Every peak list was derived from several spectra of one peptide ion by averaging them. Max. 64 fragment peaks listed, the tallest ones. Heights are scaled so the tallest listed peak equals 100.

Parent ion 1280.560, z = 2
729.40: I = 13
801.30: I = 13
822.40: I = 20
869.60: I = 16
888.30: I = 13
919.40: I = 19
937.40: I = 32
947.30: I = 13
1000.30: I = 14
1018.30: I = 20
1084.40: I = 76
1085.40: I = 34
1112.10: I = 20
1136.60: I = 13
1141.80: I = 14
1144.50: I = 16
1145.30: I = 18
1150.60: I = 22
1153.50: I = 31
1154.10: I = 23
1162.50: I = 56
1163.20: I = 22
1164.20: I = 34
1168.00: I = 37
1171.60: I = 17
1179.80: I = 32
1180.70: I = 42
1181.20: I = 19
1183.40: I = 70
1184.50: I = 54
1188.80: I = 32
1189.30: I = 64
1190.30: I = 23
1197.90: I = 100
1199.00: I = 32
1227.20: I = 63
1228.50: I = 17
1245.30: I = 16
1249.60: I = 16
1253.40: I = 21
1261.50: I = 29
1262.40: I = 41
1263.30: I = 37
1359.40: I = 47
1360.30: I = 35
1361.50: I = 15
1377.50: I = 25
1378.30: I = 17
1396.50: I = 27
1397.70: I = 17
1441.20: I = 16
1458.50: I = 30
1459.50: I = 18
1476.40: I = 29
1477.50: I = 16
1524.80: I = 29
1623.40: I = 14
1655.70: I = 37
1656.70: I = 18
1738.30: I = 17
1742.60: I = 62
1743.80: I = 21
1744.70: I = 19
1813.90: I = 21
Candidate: EMQENDASMQNVVFDYLHATAF
Estimated confidence: 99%
Modified residues: none; Formula: C111H162N28O38S2; Calculated mass: 2559.1046 Da; Share of listed intensity explained: 54%; Order not fixed by the main ion series: E1-M2, Q3-D6, N11-V12, Y16-T20
Ion assignments: b21(2+) = 1197.90 | y9 = 1084.40 | y10 = 1183.40 | y15 = 1742.60 | b20(2+) = 1162.50 | y10+i = 1184.50 | b12-18 = 1359.40 | y14 = 1655.70 | b12-18+i = 1360.30 | y9+i = 1085.40 | b10 = 1164.20 | y8 = 937.40 | b13-18 = 1458.50 | b13 = 1476.40 | y13 = 1524.80 | y12 = 1396.50 | b12 = 1377.50 | y20(2+) = 1150.60 | y16 = 1813.90 | b9-18 = 1018.30 | y7 = 822.40 | b13-18+i = 1459.50 | y14+i = 1656.70 | b12+i = 1378.30 | y12+i = 1397.70 | b13+i = 1477.50 | b14 = 1623.40 | b7-17 = 801.30 | b8-17 = 888.30

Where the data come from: Biological source: Rattus norvegicus. Fragmented by CID. Fragments were measured at unit resolution, so match them within 0.5 m/z.